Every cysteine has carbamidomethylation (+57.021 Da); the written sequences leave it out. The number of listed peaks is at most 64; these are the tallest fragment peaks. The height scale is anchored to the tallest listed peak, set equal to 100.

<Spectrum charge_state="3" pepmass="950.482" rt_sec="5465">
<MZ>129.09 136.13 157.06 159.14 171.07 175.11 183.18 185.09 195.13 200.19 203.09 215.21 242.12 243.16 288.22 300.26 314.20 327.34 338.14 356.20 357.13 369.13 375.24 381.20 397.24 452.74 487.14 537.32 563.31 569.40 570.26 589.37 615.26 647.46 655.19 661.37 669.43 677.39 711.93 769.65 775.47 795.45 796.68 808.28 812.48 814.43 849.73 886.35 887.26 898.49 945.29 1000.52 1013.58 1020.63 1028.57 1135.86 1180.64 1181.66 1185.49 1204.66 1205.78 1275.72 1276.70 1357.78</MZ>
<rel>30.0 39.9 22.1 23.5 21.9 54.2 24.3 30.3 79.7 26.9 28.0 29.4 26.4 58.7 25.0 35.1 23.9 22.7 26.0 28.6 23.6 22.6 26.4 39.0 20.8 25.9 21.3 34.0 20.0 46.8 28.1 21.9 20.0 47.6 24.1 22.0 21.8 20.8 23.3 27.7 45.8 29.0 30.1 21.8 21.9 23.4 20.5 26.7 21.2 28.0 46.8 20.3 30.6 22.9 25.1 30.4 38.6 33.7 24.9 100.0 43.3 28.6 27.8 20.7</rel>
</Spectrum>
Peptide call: HGWTVTLLDETTSDLGGYKDATLSIR (firm, 99%)
Modifications: none
Formula: C125H197N33O43
Monoisotopic mass: 2848.4243 Da
Explained intensity: 29%
Bond coverage: 11 of 25
Protein's organism: Mycolicibacterium smegmatis
Marked peaks: 175.11 -> y1, 288.22 -> y2, 375.24 -> y3, 589.37 -> y5, 775.47 -> y7, 1180.64 -> y11, 647.46 -> y12++, 849.73 -> y16++, 195.13 -> b2, 381.20 -> b3, 795.45 -> b7, 157.06 -> y1-H2O, 1275.72 -> y12-H2O, 563.31 -> b5-H2O, 136.13 -> immonium Y, 159.14 -> immonium W

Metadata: Organism(s): Mycolicibacterium smegmatis. The sample: material: whole cells; medium: Middlebrook 7H9; time: mid-exponential phase (OD600 0.8); genotype: nagA deletion mutant. Proteolysis was carried out with trypsin. The instrument was Orbitrap Fusion. Low-resolution MS/MS; allow 0.5 m/z on fragment masses.